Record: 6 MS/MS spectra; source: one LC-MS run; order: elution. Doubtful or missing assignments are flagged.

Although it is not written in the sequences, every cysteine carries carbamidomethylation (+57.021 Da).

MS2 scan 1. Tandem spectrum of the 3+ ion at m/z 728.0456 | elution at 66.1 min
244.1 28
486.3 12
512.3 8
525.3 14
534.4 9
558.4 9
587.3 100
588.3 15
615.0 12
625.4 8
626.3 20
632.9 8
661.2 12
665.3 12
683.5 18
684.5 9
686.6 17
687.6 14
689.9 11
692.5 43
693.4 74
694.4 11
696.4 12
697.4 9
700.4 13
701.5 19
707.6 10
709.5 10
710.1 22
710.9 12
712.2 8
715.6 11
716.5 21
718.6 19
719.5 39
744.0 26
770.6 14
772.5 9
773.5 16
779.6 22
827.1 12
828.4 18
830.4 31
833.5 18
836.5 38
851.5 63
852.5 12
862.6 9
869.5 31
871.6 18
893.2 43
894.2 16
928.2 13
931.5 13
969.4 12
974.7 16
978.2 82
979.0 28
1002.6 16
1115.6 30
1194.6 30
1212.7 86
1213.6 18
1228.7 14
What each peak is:
696.4  y6
969.4  y9 +ESG
665.3  y12^2 +CTV
772.5  y14^2 +DV
836.5  y15^2 +Q
893.2  y16^2 +I
978.2  y18^2 +GL
1212.7  b11
974.7  b18^2
851.5  b16-18^2
1213.6  b11 iso1
Peptide: LLGLIQDVCTVESGPHLDSK at M+1 (confidence 90%)
Elemental formula: C94H157N25O32S
Monoisotopic mass: 2180.1147 Da
Matched intensity: 27%

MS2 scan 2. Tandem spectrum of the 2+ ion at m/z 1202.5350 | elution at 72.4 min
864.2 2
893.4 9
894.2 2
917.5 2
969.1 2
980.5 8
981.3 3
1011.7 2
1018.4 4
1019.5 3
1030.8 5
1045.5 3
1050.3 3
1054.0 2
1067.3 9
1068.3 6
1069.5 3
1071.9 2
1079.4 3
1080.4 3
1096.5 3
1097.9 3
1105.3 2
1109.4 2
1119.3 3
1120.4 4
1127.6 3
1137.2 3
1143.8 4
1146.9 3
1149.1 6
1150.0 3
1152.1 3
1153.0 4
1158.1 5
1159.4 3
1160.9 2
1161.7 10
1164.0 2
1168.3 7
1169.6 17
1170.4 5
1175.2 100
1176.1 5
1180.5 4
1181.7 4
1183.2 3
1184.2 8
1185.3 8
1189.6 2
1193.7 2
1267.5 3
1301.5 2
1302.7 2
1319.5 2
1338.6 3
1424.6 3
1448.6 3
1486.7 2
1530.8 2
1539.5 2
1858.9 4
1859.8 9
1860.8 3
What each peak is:
893.4  y7
980.5  y8 +S
1067.3  y9 +S
1180.5  y10 +L
1267.5  y11 +S
1858.9  y16
1018.4  b9-17
1319.5  b12-17
894.2  y7 iso1
981.3  y8 iso1
1019.5  b9-17 iso1
1068.3  y9 iso1
Peptide: QTISDPDFMTSLSSPEEFESR at M+1 (confidence 70%); Q(+0.98)TISDPDFMTSLSSPEEFESR (confidence 20%)

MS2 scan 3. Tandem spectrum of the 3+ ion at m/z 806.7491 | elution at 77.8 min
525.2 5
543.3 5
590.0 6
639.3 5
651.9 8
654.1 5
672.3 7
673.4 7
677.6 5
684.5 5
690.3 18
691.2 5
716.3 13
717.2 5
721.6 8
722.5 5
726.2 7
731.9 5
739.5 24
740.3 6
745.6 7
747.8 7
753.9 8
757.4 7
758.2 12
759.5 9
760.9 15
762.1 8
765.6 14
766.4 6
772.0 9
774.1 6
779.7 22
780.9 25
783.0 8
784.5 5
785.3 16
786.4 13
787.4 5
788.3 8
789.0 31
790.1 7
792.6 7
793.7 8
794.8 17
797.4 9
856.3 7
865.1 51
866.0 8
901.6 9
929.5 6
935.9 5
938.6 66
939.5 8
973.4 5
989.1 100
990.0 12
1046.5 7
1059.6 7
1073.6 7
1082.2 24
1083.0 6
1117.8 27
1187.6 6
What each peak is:
1187.6  y10
651.9  y11^2 +N(+0.98)
716.3  y12^2 +E
865.1  y15^2 +LPS
938.6  y16^2 +F
989.1  y17^2 +T
1082.2  y18^2 +W
1117.8  y19^2 +A
690.3  b6
672.3  b6-18
785.3  b7-18
691.2  b6 iso1
Peptide: IAAWTFLPSEN(+0.98)GESIQILHYK (confidence 95%)
Elemental formula: C113H168N26O33
Monoisotopic mass: 2417.2267 Da
Matched intensity: 42%

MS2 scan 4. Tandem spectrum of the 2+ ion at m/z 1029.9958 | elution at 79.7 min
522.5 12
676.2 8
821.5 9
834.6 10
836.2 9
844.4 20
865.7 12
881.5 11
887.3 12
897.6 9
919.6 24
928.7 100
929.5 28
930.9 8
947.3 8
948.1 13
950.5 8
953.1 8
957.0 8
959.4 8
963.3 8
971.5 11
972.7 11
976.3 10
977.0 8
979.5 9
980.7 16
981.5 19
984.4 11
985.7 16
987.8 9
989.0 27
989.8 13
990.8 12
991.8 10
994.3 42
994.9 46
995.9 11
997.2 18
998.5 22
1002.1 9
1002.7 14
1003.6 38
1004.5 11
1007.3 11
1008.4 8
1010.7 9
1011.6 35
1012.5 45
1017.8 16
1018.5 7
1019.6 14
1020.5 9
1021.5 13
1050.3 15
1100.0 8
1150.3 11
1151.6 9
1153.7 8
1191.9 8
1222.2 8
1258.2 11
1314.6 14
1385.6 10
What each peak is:
522.5  y4
821.5  y7 +DAL
1021.5  y9 +TV
928.7  y17^2
994.3  y18^2 +M
Peptide: AMPEGSTSFETVDALSIFR at M+1 (confidence 35%); other (confidence 65%)

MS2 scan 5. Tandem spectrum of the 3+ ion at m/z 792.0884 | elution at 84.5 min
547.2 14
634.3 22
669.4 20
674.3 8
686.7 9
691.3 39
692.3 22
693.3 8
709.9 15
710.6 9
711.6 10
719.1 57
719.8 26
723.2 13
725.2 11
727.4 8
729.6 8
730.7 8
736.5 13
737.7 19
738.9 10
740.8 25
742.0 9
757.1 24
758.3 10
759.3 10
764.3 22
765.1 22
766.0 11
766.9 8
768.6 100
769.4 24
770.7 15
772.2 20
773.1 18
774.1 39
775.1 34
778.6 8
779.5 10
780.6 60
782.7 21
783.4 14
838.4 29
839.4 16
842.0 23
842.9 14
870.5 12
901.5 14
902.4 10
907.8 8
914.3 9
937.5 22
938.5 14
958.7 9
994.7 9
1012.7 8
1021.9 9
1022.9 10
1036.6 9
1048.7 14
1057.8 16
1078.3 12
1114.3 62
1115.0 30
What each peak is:
547.2  y5
634.3  y6 +S
691.3  y7 +G
838.4  y8 +F
937.5  y9 +V
1036.6  y10 +V
669.4  b13^2
719.1  b14^2 +V
768.6  b15^2 +V
842.0  b16^2 +F
870.5  b17^2 +G
1114.3  b22^2
1057.8  b21^2 or y20-18^2
692.3  y7 iso1
839.4  y8 iso1
938.5  y9 iso1
Peptide: GIALNLENENVGIVVFGSDTAIK at M+1 (confidence 35%); GIALNLEN(+0.98)ENVGIVVFGSDTAIK (confidence 20%); GIALNLENEN(+0.98)VGIVVFGSDTAIK (confidence 15%); other (confidence 30%)

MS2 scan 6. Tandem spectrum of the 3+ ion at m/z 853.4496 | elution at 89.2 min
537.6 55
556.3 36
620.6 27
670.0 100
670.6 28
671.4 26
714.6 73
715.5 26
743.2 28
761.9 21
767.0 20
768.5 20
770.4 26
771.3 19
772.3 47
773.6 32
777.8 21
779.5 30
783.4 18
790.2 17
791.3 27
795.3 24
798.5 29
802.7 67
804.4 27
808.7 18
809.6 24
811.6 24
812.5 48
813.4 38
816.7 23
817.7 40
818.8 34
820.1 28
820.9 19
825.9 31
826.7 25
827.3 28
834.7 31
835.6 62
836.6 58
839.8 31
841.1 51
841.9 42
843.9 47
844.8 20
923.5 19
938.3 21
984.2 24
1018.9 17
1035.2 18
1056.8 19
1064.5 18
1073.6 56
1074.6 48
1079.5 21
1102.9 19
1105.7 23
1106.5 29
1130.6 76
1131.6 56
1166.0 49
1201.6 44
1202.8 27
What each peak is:
772.3  y7
1073.6  y10 +PGF
1130.6  y11 +G
1201.6  y12 +A
773.6  y16^2
1166.0  y23^2
556.3  b5
671.4  b6 +D
770.4  b7 +V
714.6  b14^2
743.2  b15^2 +G
820.1  b17^2 +PG
1056.8  b21^2
670.0  b13-18^2
1074.6  y10 iso1
1131.6  y11 iso1
1202.8  y12 iso1
Peptide: NLPACDVIESASVAGPGFVNIVLSK at M+1 (confidence 90%)
Elemental formula: C113H185N29O36S
Monoisotopic mass: 2556.3258 Da
Matched intensity: 36%

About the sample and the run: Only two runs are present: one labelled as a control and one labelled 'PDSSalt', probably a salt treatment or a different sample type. Proteolysis: trypsin. Fragment ions were generated by CID. Fragment m/z values are accurate only to about 0.5.